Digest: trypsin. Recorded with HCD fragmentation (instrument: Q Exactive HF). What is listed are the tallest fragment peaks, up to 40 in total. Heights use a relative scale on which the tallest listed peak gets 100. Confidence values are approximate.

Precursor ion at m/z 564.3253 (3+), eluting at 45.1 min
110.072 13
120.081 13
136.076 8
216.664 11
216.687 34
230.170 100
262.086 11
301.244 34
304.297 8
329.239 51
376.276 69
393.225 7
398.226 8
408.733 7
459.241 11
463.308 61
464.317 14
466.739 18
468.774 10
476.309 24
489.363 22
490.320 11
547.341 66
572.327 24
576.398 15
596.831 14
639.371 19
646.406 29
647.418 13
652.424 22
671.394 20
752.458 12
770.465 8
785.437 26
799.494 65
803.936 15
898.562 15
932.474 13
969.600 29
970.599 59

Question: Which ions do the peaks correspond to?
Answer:
- 376.276: y1
- 490.320: y2
- 547.341: y3
- 646.406: y4
- 459.241: b2
- 572.327: b3
- 671.394: b4
- 785.437: b5
- 932.474: b6
- 230.170: whole tag

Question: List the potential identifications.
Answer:
* (+229.16)-NDIVNM(+15.99)LVGNK(+229.16), almost certain, 99%